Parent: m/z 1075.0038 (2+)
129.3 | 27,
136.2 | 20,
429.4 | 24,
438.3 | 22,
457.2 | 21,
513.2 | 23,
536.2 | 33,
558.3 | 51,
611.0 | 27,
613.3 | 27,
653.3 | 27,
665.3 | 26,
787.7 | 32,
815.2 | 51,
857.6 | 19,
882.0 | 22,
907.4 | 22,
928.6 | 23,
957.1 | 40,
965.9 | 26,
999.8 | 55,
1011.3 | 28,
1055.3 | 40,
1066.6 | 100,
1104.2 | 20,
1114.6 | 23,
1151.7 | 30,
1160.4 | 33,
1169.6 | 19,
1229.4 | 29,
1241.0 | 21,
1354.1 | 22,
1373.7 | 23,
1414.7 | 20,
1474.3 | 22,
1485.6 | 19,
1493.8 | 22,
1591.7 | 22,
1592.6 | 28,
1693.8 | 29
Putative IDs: {"AFTHTAQYDDAISDYFRK": 0.99}
Modified residues: none; Molecular formula: C97H137N25O31; Calculated monoisotopic mass: 2147.9912 Da; Precursor mass error: +0.8 ppm; Explained intensity: 37%; Neutral mass: 2147.993 Da
Assignments:
  129.3 y1-H2O
  136.2 imm Y
  429.4 a4
  457.2 b4
  558.3 b5
  613.3 y4
  815.2 y6
  928.6 y7
  957.1 y16-H2O^2
  965.9 y16^2
  999.8 y8
  1114.6 y9
  1229.4 y10
  1591.7 y13

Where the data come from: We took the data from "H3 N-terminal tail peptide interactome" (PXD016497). organism=Xenopus laevis. Sample details: material: egg extract; extract: biotinylated H3.3 N-terminal tail peptide pull-down, streptavidin beads. The protease used was trypsin. Fragmentation was carried out by HCD, with Orbitrap Fusion as the instrument. Fragment masses are of low resolution, good to about 0.5 m/z.